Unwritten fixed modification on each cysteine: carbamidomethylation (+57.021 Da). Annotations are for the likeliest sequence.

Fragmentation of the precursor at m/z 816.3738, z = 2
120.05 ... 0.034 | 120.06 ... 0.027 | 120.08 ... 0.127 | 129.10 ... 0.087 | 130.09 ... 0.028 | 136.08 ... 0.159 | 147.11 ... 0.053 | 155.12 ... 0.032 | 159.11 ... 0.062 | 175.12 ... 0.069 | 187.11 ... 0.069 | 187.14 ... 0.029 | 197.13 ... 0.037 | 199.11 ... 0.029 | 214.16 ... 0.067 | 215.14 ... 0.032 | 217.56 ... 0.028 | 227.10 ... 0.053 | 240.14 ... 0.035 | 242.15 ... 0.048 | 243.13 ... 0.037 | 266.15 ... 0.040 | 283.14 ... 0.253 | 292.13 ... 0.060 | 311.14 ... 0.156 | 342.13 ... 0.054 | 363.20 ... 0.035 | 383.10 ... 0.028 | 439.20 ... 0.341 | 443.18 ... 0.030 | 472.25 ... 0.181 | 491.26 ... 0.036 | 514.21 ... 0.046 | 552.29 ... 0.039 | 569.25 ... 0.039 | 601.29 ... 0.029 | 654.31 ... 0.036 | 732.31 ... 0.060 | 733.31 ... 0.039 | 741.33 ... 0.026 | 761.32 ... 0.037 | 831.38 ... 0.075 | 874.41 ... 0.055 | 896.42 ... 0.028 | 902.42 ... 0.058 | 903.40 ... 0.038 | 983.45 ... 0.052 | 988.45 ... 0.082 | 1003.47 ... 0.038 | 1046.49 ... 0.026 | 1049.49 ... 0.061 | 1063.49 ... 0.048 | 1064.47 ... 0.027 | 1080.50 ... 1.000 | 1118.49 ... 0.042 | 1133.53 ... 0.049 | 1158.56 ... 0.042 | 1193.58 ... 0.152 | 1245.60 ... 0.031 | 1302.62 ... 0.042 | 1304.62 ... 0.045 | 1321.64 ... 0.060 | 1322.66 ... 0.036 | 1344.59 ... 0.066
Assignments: 175.12 = y1 +R, 569.25 = y4 +YCA, 732.31 = y5 +Y, 831.38 = y6 +V, 902.42 = y7 +A, 1003.47 = y8 +T, 1118.49 = y9 +D, 1344.59 = y11 +PE, 187.11 = b2 +SV, 1063.49 = b10, 159.11 = a2, 136.08 = Y immonium
Proposed sequence: SVTPEDTAVYYCAR 0.98
PTMs: only the fixed ones; Formula: C70H106N18O25S; Calculated monoisotopic mass: 1630.7297 Da; Share of listed intensity explained: 16%; Cleavages seen: 9 of 13; Observed mass: 1630.733 Da; Termini: one end was not made by the enzyme; Order not fixed by the main ion series: S1-V2, P4-E5, Y11-A13

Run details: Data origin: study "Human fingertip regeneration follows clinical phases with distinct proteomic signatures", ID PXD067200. Taxonomy: Homo sapiens. The sample: material: wound fluid; clinical group: fingertip amputation wound; treatment: silicone finger cap. The peptides result from digestion with trypsin. Note that the instrument was Q Exactive HF.